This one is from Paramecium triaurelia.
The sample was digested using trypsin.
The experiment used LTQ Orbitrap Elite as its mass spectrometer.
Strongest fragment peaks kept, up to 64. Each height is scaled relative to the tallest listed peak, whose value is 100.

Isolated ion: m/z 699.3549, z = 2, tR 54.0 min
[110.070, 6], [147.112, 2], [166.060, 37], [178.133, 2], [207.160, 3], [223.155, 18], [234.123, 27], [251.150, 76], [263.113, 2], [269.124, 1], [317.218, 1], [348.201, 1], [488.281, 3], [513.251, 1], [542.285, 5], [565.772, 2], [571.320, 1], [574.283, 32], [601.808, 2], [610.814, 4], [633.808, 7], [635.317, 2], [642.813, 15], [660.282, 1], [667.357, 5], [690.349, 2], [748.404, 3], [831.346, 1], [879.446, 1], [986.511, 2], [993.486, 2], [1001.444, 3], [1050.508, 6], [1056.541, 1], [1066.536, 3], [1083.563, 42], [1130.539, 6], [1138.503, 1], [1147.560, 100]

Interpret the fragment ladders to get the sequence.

The neutral mass of the precursor (m/z 699.3549, 2+) is 1396.695 Da.

y series, C-terminal end first, starting from the mass of water plus a proton (19.018):
y1 147.112: +128.094 = K
y3 317.218: +170.106 = a gap, perhaps A + V, or G + L/I
y5 488.281: +171.063 = a gap, perhaps G + N
y6 635.317: +147.036 = M(+15.99)
y7 748.404: +113.087 = L/I
y8 879.446: +131.042 = M
y9 993.486: +114.040 = N
y10 1050.508: +57.022 = G
y11 1147.560: +97.052 = P
MH+ exceeds the last y ion by 250.14, corresponding to a gap, perhaps H + L/I

b series from the N-terminal end, starting value H+ (1.007):
b2 251.150: +250.143 = a gap, perhaps H + L/I
b3 348.201: +97.051 = P
b(n) 1138.503: +790.302 = an unassigned stretch
Whole peptide (MH+, less water) minus the last b ion: 241.19 = a gap, perhaps K + L/I

From b 1138.503, y 317.218 and the neutral mass: 57.01 = G
From b 1138.503, y 147.112 and the neutral mass: 113.09 = L/I

So far the sequence reads {250.143}PGNMLM[Oxidation]{171.063}GLK, with masses in place of the unread parts. Each L may be isoleucine.

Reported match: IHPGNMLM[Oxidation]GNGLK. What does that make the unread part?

Gap 250.143 -> IH (250.143)
Gap 171.063 -> GN (171.064)
Calculated mass 1396.696 Da; observed 1396.695 Da.

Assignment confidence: 99%
Fragment assignments:
* 110.070 = immonium H
* 147.112 = y1
* 223.155 = a2
* 251.150 = b2
* 269.124 = int(PGN)
* 317.218 = y3
* 348.201 = b3
* 488.281 = y5
* 513.251 = int(PGNML)
* 542.285 = y11-CH4SO++
* 565.772 = y11-NH3++
* 571.320 = y6-CH4SO
* 574.283 = y11++
* 610.814 = y12-CH4SO++
* 635.317 = y6
* 642.813 = y12++
* 660.282 = int(PGNMLM[Oxidation])
* 667.357 = p-CH4SO++
* 690.349 = p-H2O++
* 748.404 = y7
* 879.446 = y8
* 986.511 = y10-CH4SO
* 993.486 = y9
* 1050.508 = y10
* 1083.563 = y11-CH4SO
* 1130.539 = y11-NH3
* 1138.503 = b11
* 1147.560 = y11